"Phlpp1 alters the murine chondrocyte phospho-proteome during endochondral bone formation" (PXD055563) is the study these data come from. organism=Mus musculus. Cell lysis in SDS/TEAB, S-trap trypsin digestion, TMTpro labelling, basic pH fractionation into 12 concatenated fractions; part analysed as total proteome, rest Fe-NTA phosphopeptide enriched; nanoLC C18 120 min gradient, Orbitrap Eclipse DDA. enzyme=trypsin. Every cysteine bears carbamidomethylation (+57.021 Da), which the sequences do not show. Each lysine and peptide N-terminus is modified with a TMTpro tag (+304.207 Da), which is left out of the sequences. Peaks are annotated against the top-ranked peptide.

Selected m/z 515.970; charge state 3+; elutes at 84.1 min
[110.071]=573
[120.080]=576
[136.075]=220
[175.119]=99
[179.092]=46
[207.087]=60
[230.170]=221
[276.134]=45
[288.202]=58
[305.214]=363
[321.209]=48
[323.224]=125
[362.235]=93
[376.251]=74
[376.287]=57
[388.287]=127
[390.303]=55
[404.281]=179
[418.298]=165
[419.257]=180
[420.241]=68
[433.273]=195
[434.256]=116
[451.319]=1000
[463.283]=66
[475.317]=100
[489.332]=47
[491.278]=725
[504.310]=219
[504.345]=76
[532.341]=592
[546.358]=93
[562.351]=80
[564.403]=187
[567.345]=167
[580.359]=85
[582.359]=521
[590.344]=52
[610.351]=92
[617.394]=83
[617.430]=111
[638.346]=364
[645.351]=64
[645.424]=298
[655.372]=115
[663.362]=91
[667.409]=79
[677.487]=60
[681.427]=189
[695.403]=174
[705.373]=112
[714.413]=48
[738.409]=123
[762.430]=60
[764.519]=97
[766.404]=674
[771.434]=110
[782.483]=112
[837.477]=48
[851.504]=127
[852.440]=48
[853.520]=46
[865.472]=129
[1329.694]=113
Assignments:
y1: 451.319
y2: 582.359
y3: 681.427
b1: 362.235
b2: 491.278
b3: 638.346
b4: 766.404
b5: 865.472
a2: 463.283
a3: 610.351
a4: 738.409
a5: 837.477
imm. F: 120.080
cleaved tag: 305.214
Proposed sequence: GEFQVVMK, 99%
PTMs: only the fixed ones
Cleavages seen: 7 of 7
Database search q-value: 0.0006
From protein: Paladin (Pald1, P70261)
Measured neutral mass: 1544.888 Da
Order not fixed by the main ion series: none
Probable second peptide in the scan: LNIHSIIK, charge 3, m/z 516.00; its peaks: b2 532.341, y2 564.403, b3 645.424, y3 677.487, y4 764.519, b4 782.483